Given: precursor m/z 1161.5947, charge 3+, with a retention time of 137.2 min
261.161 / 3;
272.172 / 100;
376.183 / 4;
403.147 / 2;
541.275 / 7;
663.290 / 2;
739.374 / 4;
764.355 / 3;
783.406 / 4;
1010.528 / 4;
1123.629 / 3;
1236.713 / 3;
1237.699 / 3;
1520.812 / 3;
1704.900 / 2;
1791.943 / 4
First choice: FLDTGETLTDDDLAAIAANDAILLGAVGGKPGDPR
Confidence: fairly high
Monoisotopic mass: 3481.7577 Da
Precursor error: +1.3 ppm
Intensity explained: 92%
Bonds covered: 11 of 34
Peaks accounted for: [(261.161, "b_2"), (272.172, "y_2"), (376.183, "b_3"), (403.147, "internal DTGE"), (541.275, "y_5"), (663.290, "b_6"), (764.355, "b_7"), (783.406, "y_8"), (1010.528, "y_11"), (1123.629, "y_12"), (1236.713, "y_13"), (1791.943, "y_19")]

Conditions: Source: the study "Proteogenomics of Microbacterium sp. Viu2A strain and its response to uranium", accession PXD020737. The biological material was derived from Microbacterium sp. Sample details: strain: Viu2A. For digestion, trypsin was used. Acquisition was done on Q Exactive HF.